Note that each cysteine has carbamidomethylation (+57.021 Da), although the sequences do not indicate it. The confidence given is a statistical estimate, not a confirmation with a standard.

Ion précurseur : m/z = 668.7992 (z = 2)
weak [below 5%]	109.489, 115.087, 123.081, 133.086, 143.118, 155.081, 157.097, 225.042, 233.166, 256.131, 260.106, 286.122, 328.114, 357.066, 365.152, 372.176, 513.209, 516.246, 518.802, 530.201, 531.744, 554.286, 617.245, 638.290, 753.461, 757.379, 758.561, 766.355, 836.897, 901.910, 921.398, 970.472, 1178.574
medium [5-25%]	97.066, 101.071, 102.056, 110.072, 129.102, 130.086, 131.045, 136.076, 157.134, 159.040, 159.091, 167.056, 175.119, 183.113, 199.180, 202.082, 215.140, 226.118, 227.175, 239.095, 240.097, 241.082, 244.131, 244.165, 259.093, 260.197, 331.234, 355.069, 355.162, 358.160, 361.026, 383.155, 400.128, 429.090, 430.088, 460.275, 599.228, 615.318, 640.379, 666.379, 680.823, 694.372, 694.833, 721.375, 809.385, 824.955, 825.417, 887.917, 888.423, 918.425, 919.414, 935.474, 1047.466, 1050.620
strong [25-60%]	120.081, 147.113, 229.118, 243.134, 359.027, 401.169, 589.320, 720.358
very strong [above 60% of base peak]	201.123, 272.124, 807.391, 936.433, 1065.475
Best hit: [Carbamyl]-DLEESMEEALK, probability 0.99
Mods: carbamylation on the N-terminus; Molecular formula: C54H89N13O24S; Share of listed intensity explained: 51%; Cleavages seen: 10 of 10; Precursor neutral mass: 1335.584 Da
Ion assignments: imm(E) at 102.056, y1-H2O+ at 129.102, y1-NH3+ at 130.086, a1+ at 131.045, y1+ at 147.113, b1+ at 159.040, internal LE-CO at 215.140, internal EE-H2O at 241.082, internal LE at 243.134, a2+ at 244.131, internal EE at 259.093, y2+ at 260.197, b2+ at 272.124, y3+ at 331.234, internal LEE at 372.176, b3-H2O+ at 383.155, b3+ at 401.169, y4+ at 460.275, y5+ at 589.320, b5-H2O+ at 599.228, b5+ at 617.245, y6+ at 720.358, y7+ at 807.391, y8-H2O+ at 918.425, y8-NH3+ at 919.414, y8+ at 936.433, y9-H2O+ at 1047.466, y9+ at 1065.475

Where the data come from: The origin of the sample is Homo sapiens. The sample: strain: U2OS; treatment: untreated; time: 0 h; extract: His10-SUMO-2 conjugate purification (denaturing). Protein digestion was performed with trypsin. Fragmentation type: HCD.